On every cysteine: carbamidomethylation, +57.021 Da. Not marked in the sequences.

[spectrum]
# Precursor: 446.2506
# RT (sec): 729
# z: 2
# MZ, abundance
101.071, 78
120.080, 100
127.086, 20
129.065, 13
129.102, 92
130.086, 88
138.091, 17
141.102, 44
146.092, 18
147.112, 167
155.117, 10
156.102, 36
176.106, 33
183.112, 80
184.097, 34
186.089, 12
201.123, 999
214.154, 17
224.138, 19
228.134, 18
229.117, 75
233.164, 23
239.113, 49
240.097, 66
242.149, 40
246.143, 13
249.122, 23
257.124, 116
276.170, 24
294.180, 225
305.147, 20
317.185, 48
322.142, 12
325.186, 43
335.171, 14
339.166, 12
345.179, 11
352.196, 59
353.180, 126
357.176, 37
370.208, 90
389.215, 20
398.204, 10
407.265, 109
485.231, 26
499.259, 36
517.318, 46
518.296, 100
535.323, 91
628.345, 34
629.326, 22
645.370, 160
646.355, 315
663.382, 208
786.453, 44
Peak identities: y(1) 147.112, y(2) 294.180, y(3) 407.265, y(4) 535.323, y(5) 663.382, b(2) 229.117, b(3) 357.176, b(4) 485.231, y(1)-H2O 129.102, y(1)-NH3 130.086, y(2)-H2O 276.170, y(4)-NH3 518.296, y(5)-NH3 646.355, b(3)-H2O 339.166, a(2) 201.123, internal LQ-CO 214.154, internal LQ 242.149, internal QQ 257.124, internal LQQ 370.208, internal QLF 389.215, Q immonium 101.071, F immonium 120.080
First choice: DLQQLFK (99%)
PTMs: none
Monoisotopic mass: 890.4862 Da
Precursor mass error: +0.5 ppm
Matched intensity: 71%
Residues the ladder does not order: D1-L2

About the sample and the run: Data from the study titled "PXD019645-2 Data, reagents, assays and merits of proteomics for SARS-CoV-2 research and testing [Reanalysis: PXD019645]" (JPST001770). The sample was digested using trypsin. The experiment used Orbitrap Fusion Lumos as its mass spectrometer.